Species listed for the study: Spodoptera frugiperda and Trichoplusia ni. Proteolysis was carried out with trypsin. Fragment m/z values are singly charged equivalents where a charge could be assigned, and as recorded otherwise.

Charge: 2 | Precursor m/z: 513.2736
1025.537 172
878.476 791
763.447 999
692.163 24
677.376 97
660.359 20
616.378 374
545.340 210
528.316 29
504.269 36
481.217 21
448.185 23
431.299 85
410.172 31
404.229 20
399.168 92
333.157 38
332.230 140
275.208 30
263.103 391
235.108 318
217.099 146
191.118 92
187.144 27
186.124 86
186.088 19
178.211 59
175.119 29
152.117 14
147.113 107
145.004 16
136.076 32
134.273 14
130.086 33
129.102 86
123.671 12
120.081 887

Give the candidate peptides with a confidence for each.
FDFANVGKK, probability 99%

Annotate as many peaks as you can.
120.081 immonium F | 129.102 y1-H2O+ | 130.086 y1-NH3+ | 147.113 y1+ | 186.088 internal-AN | 186.124 internal-GK | 235.108 a2+ | 263.103 b2+ | 275.208 y2+ | 332.230 y3+ | 333.157 internal-FAN | 410.172 b3+ | 431.299 y4+ | 448.185 internal-DFAN | 504.269 prec-H2O++ | 528.316 y5-NH3+ | 545.340 y5+ | 616.378 y6+ | 763.447 y7+ | 878.476 y8+ | 1025.537 prec+

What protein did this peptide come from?
Surfeit locus protein 6 homolog (LOC113492577, A0A7E5VC54, Trichoplusia ni), residues 154 to 162.

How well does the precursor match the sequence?
Error in ppm: -1.5 (calculated m/z 513.2744).

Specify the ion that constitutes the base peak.
m/z 763.447 is y7+: the last 7 residues (FANVGKK), charge 1+.